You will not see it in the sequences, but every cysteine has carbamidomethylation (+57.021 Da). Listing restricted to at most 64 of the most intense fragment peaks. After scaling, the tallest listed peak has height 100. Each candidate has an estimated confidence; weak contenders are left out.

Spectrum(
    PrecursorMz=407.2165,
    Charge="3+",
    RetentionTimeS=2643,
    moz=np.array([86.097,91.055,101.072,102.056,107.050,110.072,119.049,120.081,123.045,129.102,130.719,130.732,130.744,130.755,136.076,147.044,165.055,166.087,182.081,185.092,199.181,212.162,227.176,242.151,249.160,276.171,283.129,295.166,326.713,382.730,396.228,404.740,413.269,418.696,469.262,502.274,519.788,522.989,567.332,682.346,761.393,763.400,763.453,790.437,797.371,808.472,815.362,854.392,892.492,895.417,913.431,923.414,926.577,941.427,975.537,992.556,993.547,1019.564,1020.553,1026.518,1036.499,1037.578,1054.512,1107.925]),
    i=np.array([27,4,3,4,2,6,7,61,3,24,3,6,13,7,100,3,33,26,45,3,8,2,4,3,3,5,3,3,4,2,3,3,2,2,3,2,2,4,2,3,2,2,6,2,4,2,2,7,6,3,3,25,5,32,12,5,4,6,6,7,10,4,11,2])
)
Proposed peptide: FKKYLQETY (prob. 99%)
PTMs: none
Bond coverage: 5 of 8
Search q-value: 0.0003
Precursor neutral mass: 1218.628 Da
Stretches of unproven order: F1-K2, K3-Y4, L5-Q6
Fragment assignments:
mz,ion
136.076,immonium Y
120.081,immonium F
182.081,y1
86.097,immonium L/I
1020.553,b8-18
276.171,b2
102.056,immonium E
396.228,b6-17^2
101.072,immonium Q
283.129,y2
469.262,b7^2
242.151,internal LQ
404.740,b6^2
519.788,b8^2
808.472,b6
567.332,b4
Another precursor seems to contribute: RKMEHDGSLF/3 at m/z 407.20, with y1 166.087, b5 682.346, b6 797.371, b7 854.392, b8 941.427, b9 1054.512

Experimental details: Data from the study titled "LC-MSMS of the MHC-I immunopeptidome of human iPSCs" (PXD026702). Species of origin: Homo sapiens. Proteolytic digestion was not part of the sample preparation. Instrument | Q Exactive HF.